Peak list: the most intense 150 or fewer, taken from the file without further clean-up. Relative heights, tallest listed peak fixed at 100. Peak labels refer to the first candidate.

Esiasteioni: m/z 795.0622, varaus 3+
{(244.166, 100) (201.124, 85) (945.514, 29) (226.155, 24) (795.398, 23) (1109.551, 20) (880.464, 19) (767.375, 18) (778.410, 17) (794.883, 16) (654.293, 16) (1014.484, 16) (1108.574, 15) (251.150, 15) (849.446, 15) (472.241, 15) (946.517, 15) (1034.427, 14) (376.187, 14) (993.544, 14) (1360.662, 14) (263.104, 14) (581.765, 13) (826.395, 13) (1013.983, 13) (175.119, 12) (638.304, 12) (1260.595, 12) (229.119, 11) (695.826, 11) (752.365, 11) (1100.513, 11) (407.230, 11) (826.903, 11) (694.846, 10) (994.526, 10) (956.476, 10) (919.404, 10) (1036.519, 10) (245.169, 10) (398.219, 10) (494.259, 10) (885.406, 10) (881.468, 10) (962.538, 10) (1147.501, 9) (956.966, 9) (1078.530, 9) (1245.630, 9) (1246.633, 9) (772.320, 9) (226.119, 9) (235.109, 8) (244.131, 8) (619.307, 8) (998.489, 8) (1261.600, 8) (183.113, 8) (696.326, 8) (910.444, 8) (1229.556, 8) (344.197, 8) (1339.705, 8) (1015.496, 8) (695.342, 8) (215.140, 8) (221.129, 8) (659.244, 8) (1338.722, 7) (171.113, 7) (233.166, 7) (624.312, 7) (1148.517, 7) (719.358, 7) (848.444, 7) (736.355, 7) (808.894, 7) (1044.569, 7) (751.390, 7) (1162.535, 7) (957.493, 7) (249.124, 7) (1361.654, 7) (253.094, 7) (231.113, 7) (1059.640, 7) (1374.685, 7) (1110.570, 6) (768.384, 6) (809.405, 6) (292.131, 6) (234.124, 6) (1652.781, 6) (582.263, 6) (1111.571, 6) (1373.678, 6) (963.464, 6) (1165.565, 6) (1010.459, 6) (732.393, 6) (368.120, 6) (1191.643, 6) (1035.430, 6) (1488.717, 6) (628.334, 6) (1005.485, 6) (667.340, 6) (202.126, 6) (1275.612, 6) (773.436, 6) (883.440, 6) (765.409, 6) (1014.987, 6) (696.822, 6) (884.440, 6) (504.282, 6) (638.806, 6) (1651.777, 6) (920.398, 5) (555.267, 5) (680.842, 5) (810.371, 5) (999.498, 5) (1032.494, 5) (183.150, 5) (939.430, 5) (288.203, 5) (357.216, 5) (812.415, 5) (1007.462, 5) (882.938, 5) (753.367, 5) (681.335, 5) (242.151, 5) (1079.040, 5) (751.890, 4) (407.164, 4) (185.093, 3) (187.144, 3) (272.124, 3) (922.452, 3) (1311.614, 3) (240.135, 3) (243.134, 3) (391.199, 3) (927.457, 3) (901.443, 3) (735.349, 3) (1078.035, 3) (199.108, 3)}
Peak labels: 201.124 (a2); 202.126 (a2 isotope); 226.155 (y2-H2O); 229.119 (b2); 235.109 (internal DF-CO); 244.131 (internal KD); 244.166 (y2); 245.169 (y2 isotope); 253.094 (internal DH); 263.104 (internal DF); 292.131 (internal YQ); 357.216 (b3); 368.120 (internal DHD); 376.187 (internal DFL); 391.199 (internal KDF); 407.230 (y3); 472.241 (b4); 494.259 (y4); 504.282 (internal IKDF); 619.307 (b5); 638.304 (b10 2+); 638.806 (b10 2+ isotope); 654.293 (y5); 680.842 (y11 2+); 695.826 (b11 2+); 696.326 (b11 2+ isotope); 696.822 (b11 2+ 2nd isotope); 732.393 (b6); 736.355 (y12-NH3 2+); 752.365 (b12 2+); 767.375 (y6); 768.384 (y6 isotope); 808.894 (b13 2+); 826.395 (y13 2+); 826.903 (y13 2+ isotope); 880.464 (y7); 881.468 (y7 isotope); 882.938 (y14 2+); 883.440 (y14 2+ isotope); 956.476 (y15 2+); 993.544 (y8); 1013.983 (y16 2+); 1014.484 (y16 2+ isotope); 1014.987 (y16 2+ 2nd isotope); 1015.496 (y16 2+ 3rd isotope); 1078.035 (y17 2+); 1108.574 (y9); 1245.630 (y10); 1246.633 (y10 isotope); 1275.612 (b10); 1360.662 (y11); 1488.717 (y12); 1651.777 (y13); 1652.781 (y13 isotope)
Likeliest peptide: DIKDFLYQDHDILLC(cam)SYPK (prob. 99%)
Modified residues: carbamidomethylation on C15
Molecular formula: C109H163N25O33S
Calculated monoisotopic mass: 2382.1566 Da
Bonds covered: 16 of 18
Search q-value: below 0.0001
Protein match: Sulfotransferase domain-containing protein (DPMN_154542, A0A9D4J975)
Protein positions: 41-59
Measured neutral mass: 2382.165 Da
Order not shown by the fragments: D1-I2, P18-K19

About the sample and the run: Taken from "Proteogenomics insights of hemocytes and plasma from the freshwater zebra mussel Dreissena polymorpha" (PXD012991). organism=Dreissena polymorpha. enzyme=trypsin. Analysis was carried out on Q Exactive.